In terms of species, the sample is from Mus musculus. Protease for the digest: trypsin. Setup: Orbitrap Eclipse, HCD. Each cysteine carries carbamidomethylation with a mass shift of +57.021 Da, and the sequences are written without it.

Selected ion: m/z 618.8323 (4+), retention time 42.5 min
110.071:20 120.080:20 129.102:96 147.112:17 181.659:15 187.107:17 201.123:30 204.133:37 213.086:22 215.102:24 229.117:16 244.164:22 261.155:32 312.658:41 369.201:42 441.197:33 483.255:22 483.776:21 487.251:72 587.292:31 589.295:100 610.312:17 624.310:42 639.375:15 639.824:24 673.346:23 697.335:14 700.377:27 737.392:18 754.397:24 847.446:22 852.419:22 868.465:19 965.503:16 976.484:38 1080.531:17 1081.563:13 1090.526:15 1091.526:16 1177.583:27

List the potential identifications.
VDIKGPKLDIDTPDIDIHGPEGK
Certainty: 99%

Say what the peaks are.
y11++: 589.295
y1-H2O: 129.102
y5: 487.251
y7++: 369.201
y6: 624.310
y6++: 312.658
y2: 204.133
int. PDID: 441.197
int. DI-CO: 201.123
y11: 1177.583
b14++: 754.397
y12++: 639.824
b2: 215.102
int. PD: 213.086
y9++: 483.255
y8: 852.419
immonium H: 110.071
b16++: 868.465
y7: 737.392
y10: 1080.531
y1: 147.112
a2: 187.107
y9: 965.503
int. DI: 229.117
y13++: 697.335
Likely co-fragmented peptide: RAPFDLFENK, charge 2, m/z 618.82; its peaks: y2 261.155, b5 587.292, b6 700.377, b7 847.446, b8 976.484, b9 1090.526